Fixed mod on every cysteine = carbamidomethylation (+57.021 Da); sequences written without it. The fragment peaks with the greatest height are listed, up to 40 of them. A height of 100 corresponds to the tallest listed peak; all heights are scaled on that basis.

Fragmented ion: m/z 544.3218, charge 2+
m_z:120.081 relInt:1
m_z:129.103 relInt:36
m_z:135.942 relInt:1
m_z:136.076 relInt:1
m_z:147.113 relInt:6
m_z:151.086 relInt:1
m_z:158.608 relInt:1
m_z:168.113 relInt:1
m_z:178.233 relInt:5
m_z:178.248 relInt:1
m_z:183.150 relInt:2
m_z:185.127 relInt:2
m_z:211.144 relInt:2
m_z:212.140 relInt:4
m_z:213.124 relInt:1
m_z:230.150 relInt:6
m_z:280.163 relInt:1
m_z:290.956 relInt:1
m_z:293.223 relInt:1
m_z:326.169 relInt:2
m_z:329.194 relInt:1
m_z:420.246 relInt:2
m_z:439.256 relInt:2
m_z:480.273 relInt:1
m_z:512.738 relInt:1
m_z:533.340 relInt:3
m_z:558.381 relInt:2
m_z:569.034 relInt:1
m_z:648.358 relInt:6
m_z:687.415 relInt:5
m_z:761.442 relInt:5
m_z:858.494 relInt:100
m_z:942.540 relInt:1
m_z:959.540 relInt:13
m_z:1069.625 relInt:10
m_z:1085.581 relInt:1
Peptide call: KTPLDLSSVK - almost certain
Modifications: none
Calculated mass: 1086.6285 Da
Precursor error: +0.5 ppm
Explained intensity: 80%
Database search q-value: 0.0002
Residues the ladder does not order: D5-L6, S7-V9
Assigned peaks: 147.113 y1; 420.246 y4; 648.358 y6; 761.442 y7; 858.494 y8; 959.540 y9; 480.273 y9^2+; 230.150 b2; 129.103 y1-H2O; 212.140 b2-H2O; 213.124 b2-NH3; 183.150 int PL-CO; 211.144 int PL; 326.169 int PLD; 439.256 int PLDL

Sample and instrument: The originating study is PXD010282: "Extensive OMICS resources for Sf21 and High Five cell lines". Species in the dataset: Spodoptera frugiperda and Trichoplusia ni. Sample conditions: strain: High Five; material: cells; extract: tryptic peptides, high pH reversed-phase prefractionated; method: MaxQuant Andromeda peak list, HCD FTMS. The protein sample was treated with trypsin for digestion. Multiply charged fragments may be listed at their singly charged m/z, since the data were charge-deconvoluted.